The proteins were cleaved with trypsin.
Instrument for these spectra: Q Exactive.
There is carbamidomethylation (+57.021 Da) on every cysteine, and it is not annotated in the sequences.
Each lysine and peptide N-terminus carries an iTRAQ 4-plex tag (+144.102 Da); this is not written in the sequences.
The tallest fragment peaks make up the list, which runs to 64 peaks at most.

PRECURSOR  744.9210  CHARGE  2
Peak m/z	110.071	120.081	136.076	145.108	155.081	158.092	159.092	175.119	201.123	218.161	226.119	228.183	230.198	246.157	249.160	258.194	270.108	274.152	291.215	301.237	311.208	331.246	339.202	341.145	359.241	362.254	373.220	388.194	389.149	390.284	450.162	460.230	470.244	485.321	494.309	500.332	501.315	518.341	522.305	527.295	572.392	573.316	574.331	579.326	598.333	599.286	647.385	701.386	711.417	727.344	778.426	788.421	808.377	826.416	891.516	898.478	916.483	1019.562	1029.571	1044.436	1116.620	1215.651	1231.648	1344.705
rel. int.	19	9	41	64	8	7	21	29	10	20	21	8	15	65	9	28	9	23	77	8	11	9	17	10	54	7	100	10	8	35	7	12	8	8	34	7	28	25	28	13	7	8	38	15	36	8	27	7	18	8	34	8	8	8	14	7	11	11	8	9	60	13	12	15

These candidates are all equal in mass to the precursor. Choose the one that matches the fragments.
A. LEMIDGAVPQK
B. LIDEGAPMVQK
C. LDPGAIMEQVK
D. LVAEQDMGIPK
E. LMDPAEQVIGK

It is C, LDPGAIMEQVK. The counts of b and y ions that match are 3 for A, 4 for B, 14 for C, 3 for D and 3 for E.

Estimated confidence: high
What each peak is: {"b2": 373.220, "y1": 291.215, "whole tag": 145.108, "y9": 1116.620, "b5": 598.333, "y2": 390.284, "y5": 778.426, "b1": 258.194, "y3-NH3": 501.315, "y4": 647.385, "y3": 518.341, "int. PGA": 226.119, "b6": 711.417, "int. PGAI": 339.202, "a1": 230.198, "y6": 891.516, "b4": 527.295, "y10": 1231.648, "y8": 1019.562, "int. DPGA": 341.145, "int. DPG": 270.108, "int. PGAIM": 470.244, "int. PGAIME": 599.286, "int. PG": 155.081, "int. MEQ": 389.149, "y3-H2O": 500.332}